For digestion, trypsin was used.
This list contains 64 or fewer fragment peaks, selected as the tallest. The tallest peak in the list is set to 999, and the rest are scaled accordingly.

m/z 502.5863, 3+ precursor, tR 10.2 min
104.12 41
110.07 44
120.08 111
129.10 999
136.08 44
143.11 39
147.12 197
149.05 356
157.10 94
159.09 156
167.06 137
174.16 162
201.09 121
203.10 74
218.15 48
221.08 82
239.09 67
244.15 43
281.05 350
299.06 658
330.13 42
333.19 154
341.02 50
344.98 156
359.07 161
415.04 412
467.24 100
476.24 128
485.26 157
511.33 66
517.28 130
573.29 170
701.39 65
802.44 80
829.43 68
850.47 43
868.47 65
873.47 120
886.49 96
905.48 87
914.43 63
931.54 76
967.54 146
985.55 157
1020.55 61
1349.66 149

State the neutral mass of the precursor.
A neutral mass of 1504.737 Da follows from (m/z − 1.00728) × 3.

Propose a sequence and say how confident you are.
GVAEEFATKPEEAK (99%)

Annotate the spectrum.
218.15 y2
476.24 y4
573.29 y5
701.39 y6
802.44 y7
873.47 y8
1020.55 y9
1349.66 y12
157.10 b2
467.24 b9^2
129.10 a2
330.13 int AEE
120.08 immonium F

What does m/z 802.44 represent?
The annotation at m/z 802.44 is y7, which stands for the last 7 residues (TKPEEAK), charge 1+.

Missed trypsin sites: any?
No, none.

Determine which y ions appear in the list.
y2, y4, y5, y6, y7, y8, y9 and y12.

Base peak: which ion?
The peak at m/z 129.10 is a2: the first 2 residues (GV), charge 1+, minus CO.